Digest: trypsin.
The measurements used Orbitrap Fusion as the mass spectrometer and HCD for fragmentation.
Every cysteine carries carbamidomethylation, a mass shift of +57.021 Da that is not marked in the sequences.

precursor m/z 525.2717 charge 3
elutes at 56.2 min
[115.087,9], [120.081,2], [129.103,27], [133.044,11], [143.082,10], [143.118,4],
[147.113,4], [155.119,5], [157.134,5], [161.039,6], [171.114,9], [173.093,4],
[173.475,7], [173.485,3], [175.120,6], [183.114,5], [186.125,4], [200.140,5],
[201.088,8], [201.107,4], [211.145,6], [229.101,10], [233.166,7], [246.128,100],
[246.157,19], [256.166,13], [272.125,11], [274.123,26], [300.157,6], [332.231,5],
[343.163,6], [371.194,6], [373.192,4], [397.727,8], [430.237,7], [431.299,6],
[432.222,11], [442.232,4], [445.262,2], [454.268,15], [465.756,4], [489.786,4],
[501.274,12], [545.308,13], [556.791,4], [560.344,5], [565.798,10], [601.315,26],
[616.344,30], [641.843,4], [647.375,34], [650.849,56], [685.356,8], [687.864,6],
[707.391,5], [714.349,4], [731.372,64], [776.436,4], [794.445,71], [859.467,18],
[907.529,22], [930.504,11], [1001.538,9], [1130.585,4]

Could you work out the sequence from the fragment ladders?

In neutral form, the 3+ precursor at m/z 525.2717 has a mass of 1572.793 Da.

y ions: C-terminus first, starting mass water plus a proton (19.018):
y1 175.120: +156.102 = R
y2 246.157: +71.037 = A
y 432.222: +186.065 = a gap (could be W, or A + D, or E + G, in either order)
y 545.308: +113.086 = L/I
y 616.344: +71.036 = A
y 731.372: +115.028 = a mass that would fit D
y 859.467: +128.095 = K
y 930.504: +71.037 = A
y 1001.538: +71.034 = A
y 1130.585: +129.047 = E
Intact peptide (MH+) less the final y ion: 443.22 = a stretch that the mass alone does not identify

The b series goes from the N-terminus, and its starting value is a proton (1.007):
b2 274.123: +273.116 = a gap (could be C(+57.02) + L/I, or S + W, in either order)
b3 373.192: +99.069 = V

Joining the ladders at b 373.192 and y 1130.585: 71.03 = A

The steps fix <273.116>VAEAAK<115.028>AL<186.065>AR, where a mass stands for residues that they leave open. L stands for leucine or isoleucine, which have the same mass.

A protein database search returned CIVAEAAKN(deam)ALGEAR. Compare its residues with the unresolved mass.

Gap 273.116 -> C(cam)I (273.115)
Gap 115.028 -> N(deam) (115.027)
Gap 186.065 -> GE (186.064)
The whole peptide comes to 1572.793 Da, against 1572.793 measured.

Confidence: 99%
Interpreted peaks: {"internal AA-CO": 115.09, "a1": 133.04, "internal AA": 143.08, "internal VA-CO": 143.12, "internal VA": 171.11, "internal AE-CO": 173.09, "y1": 175.12, "internal AK": 200.14, "internal AE": 201.09, "a2": 246.13, "y2": 246.16, "internal AEA": 272.13, "b2": 274.12, "internal VAE": 300.16, "internal AEAA": 343.16, "internal VAEA": 371.19, "b3": 373.19, "y8²⁺": 430.24, "y4": 432.22, "y9²⁺": 465.76, "y10²⁺": 501.27, "y5": 545.31, "y11-H2O²⁺": 556.79, "y11²⁺": 565.80, "y12²⁺": 601.32, "y6": 616.34, "y13-H2O²⁺": 641.84, "y13²⁺": 650.85, "y14²⁺": 707.39, "y7-NH3": 714.35, "y7": 731.37, "y8": 859.47, "y9": 930.50, "y10": 1001.54, "y11": 1130.59}